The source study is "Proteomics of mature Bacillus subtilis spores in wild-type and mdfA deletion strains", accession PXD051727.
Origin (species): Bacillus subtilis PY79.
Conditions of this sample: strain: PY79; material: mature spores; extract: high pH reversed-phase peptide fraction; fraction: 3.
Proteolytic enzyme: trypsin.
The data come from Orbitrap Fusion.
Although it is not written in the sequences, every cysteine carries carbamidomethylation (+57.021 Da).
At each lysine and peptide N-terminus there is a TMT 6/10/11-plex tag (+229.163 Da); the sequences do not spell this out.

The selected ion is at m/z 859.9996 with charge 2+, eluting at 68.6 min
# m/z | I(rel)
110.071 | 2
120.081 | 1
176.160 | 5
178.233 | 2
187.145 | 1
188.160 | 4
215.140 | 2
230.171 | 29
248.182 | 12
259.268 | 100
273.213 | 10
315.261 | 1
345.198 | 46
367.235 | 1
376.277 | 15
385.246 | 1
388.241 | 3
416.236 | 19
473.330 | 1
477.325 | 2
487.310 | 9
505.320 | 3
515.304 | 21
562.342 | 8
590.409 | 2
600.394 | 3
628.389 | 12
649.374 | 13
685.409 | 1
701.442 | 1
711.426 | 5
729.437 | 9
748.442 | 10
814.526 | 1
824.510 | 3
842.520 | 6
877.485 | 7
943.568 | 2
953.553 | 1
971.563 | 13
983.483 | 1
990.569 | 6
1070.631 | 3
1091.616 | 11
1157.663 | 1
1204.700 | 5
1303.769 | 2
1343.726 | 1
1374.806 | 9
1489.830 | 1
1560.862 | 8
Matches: {"N(+0.98)AVITLEVSGEK": "99%"}
Modifications: deamidation on N1
Calculated mass: 1717.9868 Da
Precursor mass error: -1.2 ppm
Matched intensity: 64%
Protein match: General stress protein Ctc (ctc, P14194)
Residues: 57-68
Organism: Bacillus subtilis
Measured neutral mass: 1717.985 Da
Assigned peaks: 345.198 is b1, 230.171 is cleaved tag, 515.304 is b3, 416.236 is b2, 376.277 is y1, 971.563 is b7, 649.374 is y4, 628.389 is b4, 1091.616 is y8, 748.442 is y5, 1374.806 is y11, 729.437 is b5, 487.310 is a3, 562.342 is y3, 877.485 is y6, 842.520 is b6, 990.569 is y7, 1204.700 is y9, 711.426 is b5-H2O, 1070.631 is b8, 600.394 is a4, 505.320 is y2, 388.241 is a2, 824.510 is b6-H2O, 943.568 is a7, 1303.769 is y10, 215.140 is internal-IT, 1157.663 is b9, 701.442 is a5, 1343.726 is b11, 814.526 is a6, 187.145 is internal-IT-CO, 953.553 is b7-H2O, 385.246 is internal-AVIT